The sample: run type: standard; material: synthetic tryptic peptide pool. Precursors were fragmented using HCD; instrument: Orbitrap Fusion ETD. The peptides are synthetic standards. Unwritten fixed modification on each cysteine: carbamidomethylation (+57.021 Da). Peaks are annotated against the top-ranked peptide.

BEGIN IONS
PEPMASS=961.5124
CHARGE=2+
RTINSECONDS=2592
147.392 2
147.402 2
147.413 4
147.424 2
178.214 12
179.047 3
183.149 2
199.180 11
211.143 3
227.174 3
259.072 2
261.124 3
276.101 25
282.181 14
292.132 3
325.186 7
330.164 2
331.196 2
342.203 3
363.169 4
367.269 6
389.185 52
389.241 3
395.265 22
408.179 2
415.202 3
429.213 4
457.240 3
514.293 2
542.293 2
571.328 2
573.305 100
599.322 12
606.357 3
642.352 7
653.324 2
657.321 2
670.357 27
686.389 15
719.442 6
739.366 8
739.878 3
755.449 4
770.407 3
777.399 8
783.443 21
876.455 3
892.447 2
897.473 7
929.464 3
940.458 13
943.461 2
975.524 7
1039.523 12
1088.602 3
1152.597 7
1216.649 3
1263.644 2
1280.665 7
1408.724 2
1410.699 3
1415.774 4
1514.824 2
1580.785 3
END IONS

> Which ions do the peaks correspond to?
408.179,y(3)
777.399,y(6)
940.458,y(7)
1039.523,y(8)
1152.597,y(9)
1280.665,y(10)
1408.724,y(11)
1580.785,y(13)
227.174,b(2)
342.203,b(3)
514.293,b(5)
642.352,b(6)
770.407,b(7)
1415.774,b(12)
1514.824,b(13)
876.455,y(7)-CH4SO
975.524,y(8)-CH4SO
1088.602,y(9)-CH4SO
1263.644,y(10)-NH3
199.180,a(2)

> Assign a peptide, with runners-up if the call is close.
1. LLDTAQQIVYRNVM[Oxidation]LE | strong, 90%